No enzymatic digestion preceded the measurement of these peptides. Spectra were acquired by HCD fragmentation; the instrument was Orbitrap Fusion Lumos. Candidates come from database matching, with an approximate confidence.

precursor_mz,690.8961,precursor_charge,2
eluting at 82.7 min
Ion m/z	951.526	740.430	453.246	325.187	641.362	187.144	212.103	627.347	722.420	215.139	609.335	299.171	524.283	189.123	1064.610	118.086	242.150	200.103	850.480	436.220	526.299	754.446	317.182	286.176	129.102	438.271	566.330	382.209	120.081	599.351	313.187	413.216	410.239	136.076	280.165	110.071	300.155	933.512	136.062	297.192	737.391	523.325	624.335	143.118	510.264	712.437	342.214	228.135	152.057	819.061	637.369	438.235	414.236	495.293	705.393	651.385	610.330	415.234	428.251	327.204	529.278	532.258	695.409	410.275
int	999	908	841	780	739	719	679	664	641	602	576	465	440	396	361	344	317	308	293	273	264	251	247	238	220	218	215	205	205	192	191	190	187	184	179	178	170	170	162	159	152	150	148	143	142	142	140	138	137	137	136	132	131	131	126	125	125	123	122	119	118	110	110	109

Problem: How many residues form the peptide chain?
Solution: The peptide is 14 residues long.

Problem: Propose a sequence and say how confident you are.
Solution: TIAQGGVLPNIQAV
Confidence in the match: 99%

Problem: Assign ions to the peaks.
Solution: b_10 951.526, b_8 740.430, b_5-H2O 453.246, internal LPN 325.187, y_6 641.362, a_2 187.144, internal PN 212.103, b_7 627.347, b_8-H2O 722.420, b_2 215.139, b_7-H2O 609.335, y_3-H2O 299.171, internal PNIQA 524.283, y_2 189.123, b_11 1064.610, y_1 118.086, internal IQ 242.150, internal AQ 200.103, y_7 754.446, y_3 317.182, b_3 286.176, internal LPNI 438.271, a_7 599.351, internal IAQ 313.187, y_3-NH3 300.155, b_10-H2O 933.512, y_6-NH3 624.335, b_6-H2O 510.264, a_8 712.437, internal NI 228.135, b_4 414.236, internal GGVL 327.204

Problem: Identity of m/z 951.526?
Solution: That peak, m/z 951.526, is b_10: the first 10 residues (TIAQGGVLPN), charge 1+.

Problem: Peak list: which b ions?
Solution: b2, b3, b4, b7, b8, b10 and b11.